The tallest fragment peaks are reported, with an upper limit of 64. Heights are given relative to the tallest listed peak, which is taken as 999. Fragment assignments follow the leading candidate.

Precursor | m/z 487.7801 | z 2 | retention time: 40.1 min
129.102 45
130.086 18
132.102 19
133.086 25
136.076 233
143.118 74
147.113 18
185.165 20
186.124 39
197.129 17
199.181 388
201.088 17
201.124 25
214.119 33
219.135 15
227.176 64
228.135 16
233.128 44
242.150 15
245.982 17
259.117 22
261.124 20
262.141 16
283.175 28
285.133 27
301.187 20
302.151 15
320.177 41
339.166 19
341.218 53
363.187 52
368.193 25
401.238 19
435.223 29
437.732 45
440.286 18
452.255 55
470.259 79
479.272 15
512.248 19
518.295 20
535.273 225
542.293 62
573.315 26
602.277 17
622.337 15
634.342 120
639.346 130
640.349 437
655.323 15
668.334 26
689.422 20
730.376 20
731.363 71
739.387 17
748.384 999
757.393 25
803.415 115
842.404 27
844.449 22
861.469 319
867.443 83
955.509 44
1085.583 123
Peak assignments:
147.113: y1
262.141: y2
363.187: y3
535.273: y5
634.342: y6
748.384: y7
861.469: y8
227.176: b2
341.218: b3
440.286: b4
129.102: y1-H2O
130.086: y1-NH3
730.376: y7-H2O
731.363: y7-NH3
844.449: y8-NH3
199.181: a2
479.272: precursor-NH3 2+
186.124: int(NV-CO)
201.124: int(VT)
214.119: int(NV)
228.135: int(LN)
Peptide matches:
1. ILNVTATDK (secure, 99%)
Share of listed intensity explained: 54%
Precursor neutral mass: 973.546 Da
Residues whose order the peaks leave open: T5-A6

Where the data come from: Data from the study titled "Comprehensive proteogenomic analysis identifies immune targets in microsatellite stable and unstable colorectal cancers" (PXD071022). Sample origin: Homo sapiens. Sample conditions: material: primary tumor tissue (colon); clinical group: colorectal adenocarcinoma; extract: HLA class I peptides (W6/32 immunoprecipitation). The peptides were measured without protease digestion. Analysis was carried out on Orbitrap Ascend.